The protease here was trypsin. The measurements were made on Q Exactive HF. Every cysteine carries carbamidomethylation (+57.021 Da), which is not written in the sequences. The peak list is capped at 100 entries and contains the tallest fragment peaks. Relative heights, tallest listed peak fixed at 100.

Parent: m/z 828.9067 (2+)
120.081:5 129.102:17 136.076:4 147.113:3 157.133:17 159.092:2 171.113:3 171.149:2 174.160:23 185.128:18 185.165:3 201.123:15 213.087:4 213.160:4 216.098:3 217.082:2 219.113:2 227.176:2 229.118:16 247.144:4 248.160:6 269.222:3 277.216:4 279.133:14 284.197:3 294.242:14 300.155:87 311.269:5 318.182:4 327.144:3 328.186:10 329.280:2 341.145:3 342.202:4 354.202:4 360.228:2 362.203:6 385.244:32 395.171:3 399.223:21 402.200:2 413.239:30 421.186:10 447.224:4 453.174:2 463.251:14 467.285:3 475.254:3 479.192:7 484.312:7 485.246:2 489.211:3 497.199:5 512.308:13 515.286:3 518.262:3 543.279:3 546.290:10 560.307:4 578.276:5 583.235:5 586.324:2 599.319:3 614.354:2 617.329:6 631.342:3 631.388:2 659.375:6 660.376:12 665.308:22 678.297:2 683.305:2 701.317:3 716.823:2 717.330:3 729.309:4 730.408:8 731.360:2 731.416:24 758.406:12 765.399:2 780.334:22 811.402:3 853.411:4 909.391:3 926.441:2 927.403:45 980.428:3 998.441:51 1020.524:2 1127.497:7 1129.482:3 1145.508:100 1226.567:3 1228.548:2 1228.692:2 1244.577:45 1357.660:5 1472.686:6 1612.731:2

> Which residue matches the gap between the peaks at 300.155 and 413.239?
The match is leucine or isoleucine (L/I): gap 113.084, residue mass 113.084.

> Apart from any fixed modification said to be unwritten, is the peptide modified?
No, none to report.

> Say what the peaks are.
120.081 = imm(F), 129.102 = y1-H2O, 147.113 = y1, 157.133 = a2, 185.128 = b2, 185.165 = int IV-CO, 201.123 = int LD-CO, 213.160 = int IV, 216.098 = int TN, 217.082 = int DT, 219.113 = int FA, 229.118 = int LD, 247.144 = int VF, 248.160 = y2, 300.155 = b3, 318.182 = int VFA, 328.186 = int DIV, 342.202 = int LDI, 360.228 = int IVF, 362.203 = y3, 385.244 = a4, 413.239 = b4, 463.251 = y4, 475.254 = int DIVF, 484.312 = a5, 512.308 = b5, 578.276 = y5, 659.375 = b6, 665.308 = y6, 730.408 = b7, 780.334 = y7, 909.391 = y8-H2O, 927.403 = y8, 980.428 = y9-H2O, 998.441 = y9, 1127.497 = y10-H2O, 1145.508 = y10, 1226.567 = y11-H2O, 1244.577 = y11, 1357.660 = y12, 1472.686 = y13

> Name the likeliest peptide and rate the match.
1. ALDIVFAFDSDTNTK | 0.99